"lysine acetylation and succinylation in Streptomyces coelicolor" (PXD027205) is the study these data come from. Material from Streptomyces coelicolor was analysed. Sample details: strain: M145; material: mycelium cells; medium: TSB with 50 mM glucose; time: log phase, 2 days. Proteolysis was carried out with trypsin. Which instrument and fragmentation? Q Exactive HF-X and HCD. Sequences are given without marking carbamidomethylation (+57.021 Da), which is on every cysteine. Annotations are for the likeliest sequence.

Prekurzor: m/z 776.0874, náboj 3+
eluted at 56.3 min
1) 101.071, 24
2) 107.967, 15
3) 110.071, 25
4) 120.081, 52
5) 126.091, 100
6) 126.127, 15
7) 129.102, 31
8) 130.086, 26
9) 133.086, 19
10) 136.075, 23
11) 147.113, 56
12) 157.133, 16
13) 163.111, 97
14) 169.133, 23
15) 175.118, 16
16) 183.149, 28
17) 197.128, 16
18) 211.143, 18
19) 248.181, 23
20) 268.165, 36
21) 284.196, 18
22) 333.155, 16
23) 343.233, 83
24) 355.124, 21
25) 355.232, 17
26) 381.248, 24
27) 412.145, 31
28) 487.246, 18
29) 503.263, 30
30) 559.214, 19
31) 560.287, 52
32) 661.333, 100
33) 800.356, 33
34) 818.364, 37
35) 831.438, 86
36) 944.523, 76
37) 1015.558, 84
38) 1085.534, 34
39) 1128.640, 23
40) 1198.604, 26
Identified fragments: 101.07 [immonium Q] | 120.08 [immonium F] | 126.09 [immonium K(ac)-NH3] | 129.10 [y1-H2O+] | 130.09 [y1-NH3+] | 147.11 [y1+] | 169.13 [internal PV-CO] | 183.15 [internal LP-CO] | 197.13 [internal PV] | 211.14 [internal LP] | 268.17 [internal PLG] | 284.20 [internal LK[Acetyl]] | 333.16 [internal QGF] | 343.23 [y3+] | 355.12 [b3-H2O+] | 355.23 [internal ALK[Acetyl]] | 381.25 [internal LPLG] | 412.15 [b4-H2O+] | 503.26 [y4+] | 559.21 [b5-H2O+] | 560.29 [y5+] | 661.33 [y6+] | 800.36 [b7-H2O+] | 818.36 [b7+] | 831.44 [y7+] | 944.52 [y8+] | 1015.56 [y9+] | 1085.53 [b10+] | 1128.64 [y10+] | 1198.60 [b11+]
Proposed sequence: EDQGFQLPLGLLALK[Acetyl]TGCPVK, probability 0.99
PTMs: acetylation on K15
Elemental formula: C105H172N26O31S
Explained intensity: 82%
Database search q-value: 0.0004
Organism: Streptomyces coelicolor
Precursor neutral mass: 2325.240 Da
Residues whose order the peaks leave open: E1-L7, P8-G10, P19-V20